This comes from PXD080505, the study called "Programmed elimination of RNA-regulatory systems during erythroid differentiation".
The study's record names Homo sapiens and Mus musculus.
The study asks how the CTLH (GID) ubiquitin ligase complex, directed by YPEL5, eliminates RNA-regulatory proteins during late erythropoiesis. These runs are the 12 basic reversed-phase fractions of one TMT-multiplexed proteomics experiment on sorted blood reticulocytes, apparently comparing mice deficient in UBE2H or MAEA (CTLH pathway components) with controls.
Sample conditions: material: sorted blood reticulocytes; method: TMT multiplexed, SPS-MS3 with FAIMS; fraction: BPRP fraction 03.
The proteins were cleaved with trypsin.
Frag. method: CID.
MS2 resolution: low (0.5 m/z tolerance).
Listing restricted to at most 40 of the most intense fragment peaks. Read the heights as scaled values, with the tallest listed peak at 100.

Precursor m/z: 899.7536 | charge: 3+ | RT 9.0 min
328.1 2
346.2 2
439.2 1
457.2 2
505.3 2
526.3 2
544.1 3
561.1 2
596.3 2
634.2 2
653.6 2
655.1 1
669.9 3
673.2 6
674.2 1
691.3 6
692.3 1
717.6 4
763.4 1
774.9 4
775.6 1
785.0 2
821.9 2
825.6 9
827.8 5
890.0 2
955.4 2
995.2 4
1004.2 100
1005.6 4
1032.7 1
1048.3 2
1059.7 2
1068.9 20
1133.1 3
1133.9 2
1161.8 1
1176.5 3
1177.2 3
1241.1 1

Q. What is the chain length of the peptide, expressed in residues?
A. Peptide length = 19 residues.

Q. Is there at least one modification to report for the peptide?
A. Yes, record a TMT 6/10/11-plex tag on K15 and a TMT 6/10/11-plex tag on K19.

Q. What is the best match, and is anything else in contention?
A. SEESEEPMETDQNAK[+229.1629]EEEK[+229.1629] 0.99

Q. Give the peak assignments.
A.
346.2: b3
544.1: b5-18
561.1: y5(2+)
596.3: y6(2+)
669.9: y13(3+)
673.2: b6-18
674.2: b6-18 M+1
691.3: b6
692.3: b6 M+1
717.6: y8(2+)
774.9: y9(2+)
825.6: y10(2+)
827.8: y17(3+)
890.0: y11(2+)
955.4: y12(2+)
995.2: y13-18(2+)
1004.2: y13(2+)
1059.7: y14-18(2+)
1068.9: y14(2+)
1133.1: y15(2+)
1176.5: y16(2+)

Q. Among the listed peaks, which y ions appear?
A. y5, y6, y8, y9, y10, y11, y12, y13, y14, y15, y16 and y17.

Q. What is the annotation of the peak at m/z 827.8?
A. Ion y17(3+) is the peak at m/z 827.8: the last 17 residues (ESEEPMETDQNAKEEEK), charge 3+.